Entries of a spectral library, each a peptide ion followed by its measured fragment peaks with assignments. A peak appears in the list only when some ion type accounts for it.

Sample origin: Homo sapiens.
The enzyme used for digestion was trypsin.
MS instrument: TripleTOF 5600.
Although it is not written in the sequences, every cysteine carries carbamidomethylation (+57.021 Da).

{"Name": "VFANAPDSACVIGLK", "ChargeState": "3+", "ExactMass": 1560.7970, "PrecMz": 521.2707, "peakList": [[86.096,34.4,"imm L/I"],[120.079,51.0,"imm F"],[147.112,24.4,"y1"],[186.085,32.6,"int. AN"],[219.148,46.4,"a2"],[247.140,34.4,"b2"],[257.125,22.2,"int. ANA"],[260.107,25.2,"int. CV"],[317.219,40.6,"y3"],[333.156,20.5,"int. FAN"],[345.203,28.7,"y6(2+)"],[404.193,38.4,"int. FANA"],[430.308,75.9,"y4"],[486.234,21.1,"b5-NH3"],[503.252,62.5,"b5"],[529.372,67.2,"y5"],[530.287,52.8,"y10(2+)"],[630.255,22.0,"int. PDSACV"],[689.412,100.0,"y6"],[760.449,32.6,"y7"],[784.370,20.0,"b8-H2O"],[802.364,20.0,"b8"],[856.391,30.9,"b9-NH3"],[962.498,40.4,"y9"],[1041.560,22.2,"y10-H2O"],[1059.542,38.8,"y10"]]}
Estimated confidence: almost certain, 99%

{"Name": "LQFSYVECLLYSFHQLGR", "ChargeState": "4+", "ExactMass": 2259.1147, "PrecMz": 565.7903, "peakList": [[110.068,25.1,"imm H"],[120.078,35.2,"imm F"],[136.073,35.2,"imm Y"],[242.148,45.2,"b2"],[305.675,50.8,"y5(2+)"],[345.229,30.1,"y3"],[350.172,20.2,"int. SYV"],[379.210,20.1,"y6(2+)"],[389.220,35.2,"b3"],[458.235,40.2,"b4-H2O"],[473.288,83.6,"y4"],[504.258,70.4,"y8(2+)"],[621.292,30.1,"b5-H2O"],[639.325,20.1,"b5"],[738.395,25.2,"b6"],[752.885,15.2,"y12-H2O(2+)"],[844.430,86.9,"y7"],[990.495,15.1,"y8-NH3"],[1007.500,45.2,"y8"],[1120.611,100.0,"y9"]]}
Estimated confidence: almost certain, 99%

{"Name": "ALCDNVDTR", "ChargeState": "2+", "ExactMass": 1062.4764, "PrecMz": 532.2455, "peakList": [[86.097,21.9,"imm L/I"],[133.044,38.8,"imm C(cam)"],[157.133,62.9,"a2"],[175.119,23.9,"y1"],[185.130,36.9,"b2"],[276.162,71.9,"y2"],[345.164,17.1,"b3"],[390.111,16.1,"int. CDN"],[391.196,27.9,"y3"],[431.184,11.3,"y7-H2O(2+)"],[440.192,32.2,"y7(2+)"],[490.263,25.6,"y4"],[557.210,11.2,"b5-NH3"],[604.296,47.5,"y5"],[719.331,67.2,"y6"],[879.354,100.0,"y7"]]}
Estimated confidence: almost certain, 99%